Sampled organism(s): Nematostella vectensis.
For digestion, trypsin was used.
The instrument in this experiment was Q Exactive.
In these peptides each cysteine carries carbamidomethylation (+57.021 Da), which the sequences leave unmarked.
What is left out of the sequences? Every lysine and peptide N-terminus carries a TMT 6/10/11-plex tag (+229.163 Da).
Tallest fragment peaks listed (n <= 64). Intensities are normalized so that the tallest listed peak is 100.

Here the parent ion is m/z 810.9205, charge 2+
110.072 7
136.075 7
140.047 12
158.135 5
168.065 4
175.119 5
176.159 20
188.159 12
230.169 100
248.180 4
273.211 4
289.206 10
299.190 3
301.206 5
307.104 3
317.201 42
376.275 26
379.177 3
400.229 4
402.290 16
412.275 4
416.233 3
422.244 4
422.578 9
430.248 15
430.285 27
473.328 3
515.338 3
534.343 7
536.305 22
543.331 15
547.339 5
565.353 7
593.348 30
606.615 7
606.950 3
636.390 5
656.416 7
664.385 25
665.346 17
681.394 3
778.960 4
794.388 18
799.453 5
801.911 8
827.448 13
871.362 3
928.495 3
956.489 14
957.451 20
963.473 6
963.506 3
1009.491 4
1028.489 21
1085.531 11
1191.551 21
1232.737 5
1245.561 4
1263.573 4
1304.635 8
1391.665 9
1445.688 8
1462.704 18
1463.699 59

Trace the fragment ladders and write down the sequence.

Precursor record: m/z 810.9205 | charge 2+ | neutral mass 1619.826 Da.

y ions read from the C-terminal end; the starting point is water plus a proton (19.018):
y1 376.275: +357.257 = K(+229.16)
y2 536.305: +160.030 = C(+57.02)
y3 665.346: +129.041 = E
y4 794.388: +129.042 = E
y5 957.451: +163.063 = Y
y6 1028.489: +71.038 = A
y7 1191.551: +163.062 = Y
y8 1304.635: +113.084 = L/I
Subtracting the last y ion from MH+: 316.20 = S with the terminal +229.16

b ions read from the N-terminal end; the starting point is a proton (1.007):
b1 317.201: +316.194 = S with the terminal +229.16
b2 430.285: +113.084 = L/I
b3 593.348: +163.063 = Y
b4 664.385: +71.037 = A
b5 827.448: +163.063 = Y
b6 956.489: +129.041 = E
b7 1085.531: +129.042 = E
b8 1245.561: +160.030 = C(+57.02)
Spacing between the final b ion and MH+ minus water: 357.26 = K(+229.16)

The match is SIYAYEECK (calculated mass 1619.827 Da). The ladders do not distinguish L from I.

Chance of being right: 99%
Identified fragments: 376.28 is y(1)+, 536.31 is y(2)+, 665.35 is y(3)+, 794.39 is y(4)+, 957.45 is y(5)+, 1028.49 is y(6)+, 1191.55 is y(7)+, 1304.64 is y(8)+, 317.20 is b(1)+, 430.29 is b(2)+, 593.35 is b(3)+, 664.39 is b(4)+, 827.45 is b(5)+, 956.49 is b(6)+, 1085.53 is b(7)+, 1245.56 is b(8)+, 412.28 is b(2)-H2O+, 289.21 is a(1)+, 402.29 is a(2)+, 565.35 is a(3)+, 636.39 is a(4)+, 799.45 is a(5)+, 928.50 is a(6)+, 801.91 is precursor-H2O++, 136.08 is imm Y, 230.17 is whole tag